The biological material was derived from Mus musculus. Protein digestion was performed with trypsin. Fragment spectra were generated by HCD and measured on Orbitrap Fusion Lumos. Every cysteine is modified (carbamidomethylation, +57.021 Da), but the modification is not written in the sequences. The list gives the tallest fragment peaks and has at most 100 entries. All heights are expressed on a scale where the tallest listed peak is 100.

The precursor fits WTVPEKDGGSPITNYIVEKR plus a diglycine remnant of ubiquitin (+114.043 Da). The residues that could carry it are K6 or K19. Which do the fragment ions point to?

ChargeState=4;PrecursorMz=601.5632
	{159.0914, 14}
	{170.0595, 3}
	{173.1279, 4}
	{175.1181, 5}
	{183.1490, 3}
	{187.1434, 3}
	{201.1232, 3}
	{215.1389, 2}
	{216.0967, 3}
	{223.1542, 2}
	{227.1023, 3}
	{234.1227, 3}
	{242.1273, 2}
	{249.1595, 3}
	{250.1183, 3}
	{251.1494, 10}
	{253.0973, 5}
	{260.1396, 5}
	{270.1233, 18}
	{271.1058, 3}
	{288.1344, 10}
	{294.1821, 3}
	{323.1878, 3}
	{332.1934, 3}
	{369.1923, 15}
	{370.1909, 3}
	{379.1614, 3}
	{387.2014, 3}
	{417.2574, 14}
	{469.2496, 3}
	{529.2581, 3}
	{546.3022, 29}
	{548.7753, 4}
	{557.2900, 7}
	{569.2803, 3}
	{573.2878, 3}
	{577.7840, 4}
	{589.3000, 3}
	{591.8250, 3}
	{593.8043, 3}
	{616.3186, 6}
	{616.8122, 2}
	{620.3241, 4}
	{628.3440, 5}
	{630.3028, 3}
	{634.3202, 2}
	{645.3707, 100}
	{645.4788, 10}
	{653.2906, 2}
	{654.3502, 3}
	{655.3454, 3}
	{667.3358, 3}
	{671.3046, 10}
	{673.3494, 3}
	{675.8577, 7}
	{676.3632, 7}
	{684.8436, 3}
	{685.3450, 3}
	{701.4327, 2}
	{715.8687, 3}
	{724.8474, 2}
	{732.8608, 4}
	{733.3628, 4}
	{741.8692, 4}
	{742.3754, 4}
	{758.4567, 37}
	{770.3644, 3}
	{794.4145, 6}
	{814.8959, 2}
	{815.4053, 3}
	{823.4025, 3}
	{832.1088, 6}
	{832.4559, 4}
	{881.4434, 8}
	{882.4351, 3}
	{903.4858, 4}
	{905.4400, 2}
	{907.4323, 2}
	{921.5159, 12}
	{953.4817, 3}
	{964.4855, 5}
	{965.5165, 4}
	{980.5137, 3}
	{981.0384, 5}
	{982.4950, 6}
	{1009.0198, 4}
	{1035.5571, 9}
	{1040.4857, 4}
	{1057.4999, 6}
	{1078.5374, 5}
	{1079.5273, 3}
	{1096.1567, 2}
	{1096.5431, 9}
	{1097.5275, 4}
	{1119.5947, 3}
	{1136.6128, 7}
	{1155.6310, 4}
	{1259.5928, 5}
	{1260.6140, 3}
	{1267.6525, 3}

Judged by y3 at 546.3022, y4 at 645.3707 and y5 at 758.4567, the fit is to K19 and not to K6. So it is K19: WTVPEKDGGSPITNYIVEK[+114.0429]R.

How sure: confident, 99%
Assignments: Imm-W 159.0914; int(TV-CO) 173.1279; y1 175.1181; int(IT-CO) 187.1434; int(TV) 201.1232; int(IT) 215.1389; int(TN) 216.0967; int(PE) 227.1023; a2 260.1396; b2-H2O 270.1233; b2 288.1344; y4(2+) 323.1878; b3-H2O 369.1923; int(TNY) 379.1614; b3 387.2014; y2 417.2574; b10(2+) 529.2581; y3 546.3022; b11(2+) 577.7840; int(PITNY) 589.3000; y4-NH3 628.3440; b12(2+) 634.3202; y4 645.3707; b13(2+) 684.8436; b13(2+)+i 685.3450; b14-H2O(2+) 732.8608; b14-NH3(2+) 733.3628; b14(2+) 741.8692; b14(2+)+i 742.3754; y5 758.4567; b15-NH3(2+) 814.8959; b15(2+) 823.4025; y6 921.5159; y17(2+) 1009.0198; y7 1035.5571; b10-NH3 1040.4857; b10 1057.4999; y8-NH3 1119.5947; y8 1136.6128; b12 1267.6525